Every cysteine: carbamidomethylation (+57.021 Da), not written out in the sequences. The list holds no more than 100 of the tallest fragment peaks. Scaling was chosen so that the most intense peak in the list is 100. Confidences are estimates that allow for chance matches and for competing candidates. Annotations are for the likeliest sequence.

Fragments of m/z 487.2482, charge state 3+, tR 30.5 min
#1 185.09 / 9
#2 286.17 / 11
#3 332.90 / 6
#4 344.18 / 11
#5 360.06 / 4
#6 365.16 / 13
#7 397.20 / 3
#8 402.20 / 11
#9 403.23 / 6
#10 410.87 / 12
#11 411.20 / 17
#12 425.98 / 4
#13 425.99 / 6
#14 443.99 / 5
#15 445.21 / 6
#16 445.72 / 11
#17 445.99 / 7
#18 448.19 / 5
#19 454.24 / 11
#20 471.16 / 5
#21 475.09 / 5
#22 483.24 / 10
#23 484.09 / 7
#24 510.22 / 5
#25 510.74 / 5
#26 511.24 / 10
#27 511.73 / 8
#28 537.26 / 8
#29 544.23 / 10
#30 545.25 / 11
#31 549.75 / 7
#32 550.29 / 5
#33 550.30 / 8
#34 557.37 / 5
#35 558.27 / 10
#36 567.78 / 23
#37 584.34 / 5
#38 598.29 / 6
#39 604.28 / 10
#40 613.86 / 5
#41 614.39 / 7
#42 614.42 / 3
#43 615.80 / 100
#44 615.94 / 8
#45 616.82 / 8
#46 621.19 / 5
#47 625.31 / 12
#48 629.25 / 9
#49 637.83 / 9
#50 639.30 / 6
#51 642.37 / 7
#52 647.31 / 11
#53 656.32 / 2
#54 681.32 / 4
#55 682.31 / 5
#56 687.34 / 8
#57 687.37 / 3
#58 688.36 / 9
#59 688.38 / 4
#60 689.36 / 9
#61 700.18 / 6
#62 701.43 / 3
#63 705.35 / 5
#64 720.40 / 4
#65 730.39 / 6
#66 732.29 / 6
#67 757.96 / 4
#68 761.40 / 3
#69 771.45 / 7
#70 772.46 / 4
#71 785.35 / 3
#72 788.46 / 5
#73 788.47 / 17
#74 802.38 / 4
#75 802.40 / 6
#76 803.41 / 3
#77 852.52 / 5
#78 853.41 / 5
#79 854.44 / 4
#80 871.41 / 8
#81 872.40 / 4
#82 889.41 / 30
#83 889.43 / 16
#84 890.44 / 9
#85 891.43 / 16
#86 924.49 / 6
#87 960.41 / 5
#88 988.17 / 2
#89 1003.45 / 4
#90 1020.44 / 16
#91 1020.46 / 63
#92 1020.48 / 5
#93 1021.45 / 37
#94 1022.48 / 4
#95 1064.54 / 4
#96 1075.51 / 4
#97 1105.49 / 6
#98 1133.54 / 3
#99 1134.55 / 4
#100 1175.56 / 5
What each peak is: 403.23 -> y3, 550.29 -> y4, 687.37 -> y5, 344.18 -> y5²⁺, 802.38 -> y6, 889.41 -> y7, 445.21 -> y7²⁺, 1020.46 -> y8, 510.74 -> y8²⁺, 1133.54 -> y9, 615.80 -> y10²⁺, 410.87 -> y10³⁺, 286.17 -> b5²⁺, 785.35 -> y6-NH3, 871.41 -> y7-H2O, 872.40 -> y7-NH3, 1003.45 -> y8-NH3, 558.27 -> y9-H2O²⁺, 411.20 -> y10³⁺ 13C, 1134.55 -> y9 13C
Putative peptide: TKPIMSDHFIDR
ID confidence: secure, 99%
Mods: none
Matched intensity: 34%
Bond coverage: 8 of 11
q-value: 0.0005
Protein match: LL-diaminopimelate aminotransferase (NEF87_000606, A0ABY6HLD2)
Organism: Candidatus Lokiarchaeum
Neutral mass: 1458.723 Da

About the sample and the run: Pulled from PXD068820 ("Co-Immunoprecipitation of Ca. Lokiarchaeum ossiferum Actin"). The material is from Candidatus Lokiarchaeum ossiferum. Sample conditions: material: formaldehyde-crosslinked cell lysate; treatment: anti-Lokiactin antibody pull-down; extract: immunoprecipitation, on-bead digest. Enzyme used for proteolysis: trypsin. These spectra were measured on timsTOF HT.